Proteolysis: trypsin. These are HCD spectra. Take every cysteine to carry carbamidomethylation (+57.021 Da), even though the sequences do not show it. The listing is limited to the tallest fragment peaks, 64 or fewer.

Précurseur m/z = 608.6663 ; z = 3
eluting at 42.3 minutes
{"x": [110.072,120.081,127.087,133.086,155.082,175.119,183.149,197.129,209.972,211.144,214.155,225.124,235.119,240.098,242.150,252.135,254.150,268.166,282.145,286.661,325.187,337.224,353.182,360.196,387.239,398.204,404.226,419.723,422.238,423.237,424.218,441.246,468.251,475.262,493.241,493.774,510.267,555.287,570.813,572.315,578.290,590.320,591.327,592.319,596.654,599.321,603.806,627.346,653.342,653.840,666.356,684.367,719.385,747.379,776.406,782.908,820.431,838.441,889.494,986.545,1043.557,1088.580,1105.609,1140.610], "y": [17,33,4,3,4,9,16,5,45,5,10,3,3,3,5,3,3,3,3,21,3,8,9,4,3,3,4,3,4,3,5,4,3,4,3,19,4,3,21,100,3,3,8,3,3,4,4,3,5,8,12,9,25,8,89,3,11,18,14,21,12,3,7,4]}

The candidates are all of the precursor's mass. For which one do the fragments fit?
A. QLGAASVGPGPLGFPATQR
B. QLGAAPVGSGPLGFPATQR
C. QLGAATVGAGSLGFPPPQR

A fits best.

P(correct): 99%
Interpreted peaks: [(120.081, "Imm-F"), (127.087, "int(GP-CO)"), (155.082, "int(GP)"), (175.119, "y1"), (183.149, "int(PL-CO)"), (211.144, "int(PL)"), (214.155, "a2"), (225.124, "b2-NH3"), (242.150, "b2"), (252.135, "int(PGP)"), (254.150, "int(VGP)"), (268.166, "int(GPL)"), (282.145, "b3-NH3"), (286.661, "y5^2"), (325.187, "int(GPLG)"), (353.182, "b4-NH3"), (360.196, "y6^2"), (398.204, "int(PATQ)"), (404.226, "y3"), (422.238, "int(PGPLG)"), (423.237, "b5-H2O"), (424.218, "b5-NH3"), (441.246, "b5"), (475.262, "y4"), (493.774, "y9^2"), (510.267, "b6-H2O"), (555.287, "y5-NH3"), (570.813, "y11^2"), (572.315, "y5"), (590.320, "y12-H2O^2"), (599.321, "y12^2"), (627.346, "b7"), (666.356, "b8-H2O"), (684.367, "b8"), (719.385, "y6"), (776.406, "y7"), (782.908, "y17-H2O^2"), (820.431, "b10-H2O"), (838.441, "b10"), (889.494, "y8"), (986.545, "y9"), (1043.557, "y10"), (1088.580, "b13-NH3"), (1105.609, "b13"), (1140.610, "y11")]